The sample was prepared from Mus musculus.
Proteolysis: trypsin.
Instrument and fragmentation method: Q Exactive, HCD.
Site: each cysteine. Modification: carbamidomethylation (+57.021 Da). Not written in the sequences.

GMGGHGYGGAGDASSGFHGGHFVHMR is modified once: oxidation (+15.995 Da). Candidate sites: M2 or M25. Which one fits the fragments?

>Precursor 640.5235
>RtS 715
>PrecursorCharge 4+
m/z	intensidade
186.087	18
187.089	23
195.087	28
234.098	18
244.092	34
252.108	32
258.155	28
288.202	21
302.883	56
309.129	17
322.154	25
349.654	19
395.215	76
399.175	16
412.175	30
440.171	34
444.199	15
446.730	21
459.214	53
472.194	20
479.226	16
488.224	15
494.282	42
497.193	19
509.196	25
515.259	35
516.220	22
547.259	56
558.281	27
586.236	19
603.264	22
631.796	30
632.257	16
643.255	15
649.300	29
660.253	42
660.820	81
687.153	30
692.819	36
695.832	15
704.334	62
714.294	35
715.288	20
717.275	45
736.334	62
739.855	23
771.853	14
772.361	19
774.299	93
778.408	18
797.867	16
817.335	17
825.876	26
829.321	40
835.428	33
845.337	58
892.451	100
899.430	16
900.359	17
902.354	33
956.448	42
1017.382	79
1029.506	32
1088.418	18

The site turns out to be M25: GMGGHGYGGAGDASSGFHGGHFVHM(ox)R. y13^2+ at 736.334, b9 at 774.299 and b12 at 1017.382 can be matched with the modification on M25, but not with it on M2.

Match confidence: very strong
Explained peaks:
y8-64	892.451
b9	774.299
y12-64^2+	660.820
b12	1017.382
y3-64	395.215
y13-64^2+	704.334
y13^2+	736.334
b10	845.337
y9^2+	547.259
y3	459.214
b8	717.275
y8	956.448
y4-64	494.282
b7	660.253
y12^2+	692.819
y9-64^2+	515.259
internal-AGD	244.092
b5	440.171
b11	902.354
y7-64	835.428
internal-GGH	252.108
y9-64	1029.506
a5	412.175
y11^2+	649.300
y2-64	258.155
y4	558.281
b12^2+	509.196
y2	322.154
y14-64^2+	739.855
y14^2+ iso1	772.361
b6	497.193
b13	1088.418
internal-GGA	186.087
y6-64	778.408
a10	817.335
internal-GGHG	309.129
internal-GFHG	399.175
y7	899.430
a7	632.257
y14^2+	771.853